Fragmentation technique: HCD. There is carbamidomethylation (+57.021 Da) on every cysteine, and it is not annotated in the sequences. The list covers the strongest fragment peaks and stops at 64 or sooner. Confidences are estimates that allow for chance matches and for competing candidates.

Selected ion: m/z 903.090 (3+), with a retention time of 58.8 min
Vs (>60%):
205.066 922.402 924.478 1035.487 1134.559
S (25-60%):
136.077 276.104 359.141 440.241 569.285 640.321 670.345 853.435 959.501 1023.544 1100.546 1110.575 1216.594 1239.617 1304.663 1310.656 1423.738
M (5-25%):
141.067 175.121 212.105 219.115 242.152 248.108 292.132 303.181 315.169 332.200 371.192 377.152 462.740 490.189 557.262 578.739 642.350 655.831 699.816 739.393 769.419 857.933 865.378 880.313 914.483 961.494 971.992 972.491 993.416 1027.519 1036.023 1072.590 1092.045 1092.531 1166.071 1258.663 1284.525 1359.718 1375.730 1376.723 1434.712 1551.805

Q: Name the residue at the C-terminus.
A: Arginine, i.e. R.

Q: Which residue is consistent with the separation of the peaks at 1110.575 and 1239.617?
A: Subtraction gives 129.042, which matches the residue mass of glutamate (E) (129.043).

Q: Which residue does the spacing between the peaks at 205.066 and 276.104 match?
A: Gap 71.038: alanine (A), residue mass 71.037.

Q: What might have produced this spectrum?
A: M[+15.9949]GATMEQDLYQLAESVANVAEHQR 99%

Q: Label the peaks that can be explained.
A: 136.077 (Imm-Y); 141.067 (b2-CH4SO); 175.121 (y1); 205.066 (b2); 212.105 (b3-CH4SO); 242.152 (int(QL)); 248.108 (a3); 276.104 (b3); 292.132 (int(YQ)); 303.181 (y2); 359.141 (b4-H2O); 377.152 (b4); 440.241 (y3); 462.740 (y8^2+); 490.189 (b5-H2O); 569.285 (y4); 640.321 (y5); 655.831 (y12^2+); 739.393 (y6); 853.435 (y7); 857.933 (y15^2+); 914.483 (y16^2+); 924.478 (y8); 971.992 (y17^2+); 972.491 (y17^2+ M+1); 993.416 (b9); 1023.544 (y9); 1027.519 (y18-NH3^2+); 1036.023 (y18^2+); 1100.546 (y19^2+); 1110.575 (y10); 1166.071 (y20^2+); 1216.594 (y21^2+); 1239.617 (y11); 1284.525 (b11); 1310.656 (y12); 1423.738 (y13); 1551.805 (y14)

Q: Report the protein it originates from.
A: Epidermal growth factor receptor kinase substrate 8 (EPS8, Q12929), residues 445 to 468.